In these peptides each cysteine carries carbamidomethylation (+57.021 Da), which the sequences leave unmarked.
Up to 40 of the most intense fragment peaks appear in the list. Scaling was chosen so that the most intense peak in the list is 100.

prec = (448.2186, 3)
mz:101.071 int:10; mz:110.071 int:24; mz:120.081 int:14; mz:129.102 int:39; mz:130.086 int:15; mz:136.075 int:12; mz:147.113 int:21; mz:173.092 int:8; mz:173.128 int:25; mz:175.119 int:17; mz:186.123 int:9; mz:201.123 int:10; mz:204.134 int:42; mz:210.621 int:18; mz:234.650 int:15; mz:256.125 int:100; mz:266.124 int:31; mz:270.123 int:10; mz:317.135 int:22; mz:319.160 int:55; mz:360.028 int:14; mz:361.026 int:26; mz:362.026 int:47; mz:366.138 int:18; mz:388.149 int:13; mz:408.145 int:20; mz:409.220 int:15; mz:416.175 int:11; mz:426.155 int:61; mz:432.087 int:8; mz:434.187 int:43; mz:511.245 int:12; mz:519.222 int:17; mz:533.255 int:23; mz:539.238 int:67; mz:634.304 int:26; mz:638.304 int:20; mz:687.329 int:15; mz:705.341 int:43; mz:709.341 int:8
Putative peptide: HQCIVATVDN(deam)GK
Conf.: confident
Explained intensity: 65%; Bond coverage: 10 of 11; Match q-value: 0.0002; Precursor neutral mass: 1341.634 Da
Ion assignments:
539.24  b4
426.16  b3
319.16  y3
705.34  y7
434.19  y4
204.13  y2
129.10  y1-H2O
266.12  b2
634.30  y6
173.13  int(TV-CO)
110.07  immonium H
533.26  y5
147.11  y1
408.15  b3-H2O
638.30  b5
687.33  y7-H2O
130.09  y1-NH3
511.25  a4
416.18  y4-H2O
270.12  b4++
201.12  int(TV)
101.07  immonium Q
186.12  y2-H2O
173.09  int(AT)
709.34  b6

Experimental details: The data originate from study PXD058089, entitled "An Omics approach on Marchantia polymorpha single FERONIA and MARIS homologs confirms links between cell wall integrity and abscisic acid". This sample is of Marchantia polymorpha origin. Sample conditions: run type: fraction series; material: thallus with rhizoids; pooled conditions: Tak-1, Tak-2, Mpfer-1, Mpmri-1; extract: strong cation exchange fractionation; fraction: SCX fraction 7. The protease used was trypsin. Tandem mass spectra were obtained on Q Exactive Plus by means of HCD fragmentation.